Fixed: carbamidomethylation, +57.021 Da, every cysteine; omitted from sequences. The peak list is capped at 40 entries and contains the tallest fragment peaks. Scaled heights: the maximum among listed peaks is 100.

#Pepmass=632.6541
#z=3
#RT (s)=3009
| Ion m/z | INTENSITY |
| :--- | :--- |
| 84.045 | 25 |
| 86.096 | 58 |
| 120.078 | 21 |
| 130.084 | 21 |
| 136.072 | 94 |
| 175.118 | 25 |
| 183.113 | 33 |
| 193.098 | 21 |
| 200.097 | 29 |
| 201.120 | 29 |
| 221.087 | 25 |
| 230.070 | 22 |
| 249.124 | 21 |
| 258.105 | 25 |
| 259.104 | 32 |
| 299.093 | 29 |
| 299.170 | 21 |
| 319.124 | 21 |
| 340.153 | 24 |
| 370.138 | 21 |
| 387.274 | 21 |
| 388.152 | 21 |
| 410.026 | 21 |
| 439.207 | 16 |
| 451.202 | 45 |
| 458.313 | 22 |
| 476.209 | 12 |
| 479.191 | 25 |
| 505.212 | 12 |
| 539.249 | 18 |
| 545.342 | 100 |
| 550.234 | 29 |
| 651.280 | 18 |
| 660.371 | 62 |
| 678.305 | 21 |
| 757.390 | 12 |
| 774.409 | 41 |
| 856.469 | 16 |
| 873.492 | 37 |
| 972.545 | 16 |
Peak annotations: [(545.342, "y5+"), (660.371, "y6+"), (86.096, "immonium L/I"), (774.409, "y7+"), (873.492, "y8+"), (259.104, "b2-H2O+"), (550.234, "b5-H2O+"), (479.191, "b4-H2O+"), (84.045, "immonium E-H2O"), (175.118, "y1+"), (458.313, "y4+"), (120.078, "immonium F"), (249.124, "a2+"), (299.170, "internal AQV"), (387.274, "y3+"), (388.152, "internal NDSA"), (678.305, "b6-H2O+"), (856.469, "y8-NH3+"), (972.545, "y9+"), (757.390, "y7-NH3+")]
Assignment: EFGYAQVEVVNDSALVR (0.99)
Cleavages seen: 8 of 16; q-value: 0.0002

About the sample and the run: Digestion was done with trypsin.